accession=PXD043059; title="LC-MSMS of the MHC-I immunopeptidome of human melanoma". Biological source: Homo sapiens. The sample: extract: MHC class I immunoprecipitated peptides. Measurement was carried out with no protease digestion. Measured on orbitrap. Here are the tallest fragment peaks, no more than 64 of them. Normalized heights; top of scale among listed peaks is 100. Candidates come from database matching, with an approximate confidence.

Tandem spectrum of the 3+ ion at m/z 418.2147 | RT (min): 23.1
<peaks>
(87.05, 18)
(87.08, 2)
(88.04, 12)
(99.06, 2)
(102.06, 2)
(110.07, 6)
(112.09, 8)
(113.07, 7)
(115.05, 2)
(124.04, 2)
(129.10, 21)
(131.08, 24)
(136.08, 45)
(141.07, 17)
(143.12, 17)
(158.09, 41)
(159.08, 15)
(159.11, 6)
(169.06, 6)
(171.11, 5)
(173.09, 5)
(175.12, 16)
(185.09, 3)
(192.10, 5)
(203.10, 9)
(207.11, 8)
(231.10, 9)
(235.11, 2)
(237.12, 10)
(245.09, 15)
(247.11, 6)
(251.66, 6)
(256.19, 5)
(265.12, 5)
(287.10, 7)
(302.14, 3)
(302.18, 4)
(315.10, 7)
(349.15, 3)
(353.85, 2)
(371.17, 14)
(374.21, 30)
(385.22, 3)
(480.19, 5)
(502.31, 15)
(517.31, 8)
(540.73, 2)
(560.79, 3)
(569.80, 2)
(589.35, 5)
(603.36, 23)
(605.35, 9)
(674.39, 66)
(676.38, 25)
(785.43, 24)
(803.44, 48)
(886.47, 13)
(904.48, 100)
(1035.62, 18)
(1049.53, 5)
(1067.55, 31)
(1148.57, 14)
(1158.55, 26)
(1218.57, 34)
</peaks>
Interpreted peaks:
y1: 175.12
y3: 374.21
y4: 502.31
y4(2+): 251.66
y5: 603.36
y5(2+): 302.18
y6: 674.39
y7: 803.44
y8: 904.48
y9: 1067.55
y10(2+): 569.80
b3: 349.15
y7-H2O: 785.43
y8-H2O: 886.47
y9-H2O: 1049.53
y10-H2O(2+): 560.79
b2-NH3: 169.06
a1: 87.05
a2: 158.09
int AT: 173.09
int TE-CO: 203.10
int AY-CO: 207.11
int TE: 231.10
int AY: 235.11
int YT-CO: 237.12
int YT-H2O: 247.11
int YT: 265.12
imm E: 102.06
imm R-NH3: 112.09
imm Y: 136.08
Best candidate: NAYTEATKAQR, 0.99
PTMs: none
Molecular formula: C52H85N17O19
Precursor error: +1.2 ppm
Cleavages seen: 9 of 10
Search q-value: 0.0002
Species: Homo sapiens
Observed mass: 1251.622 Da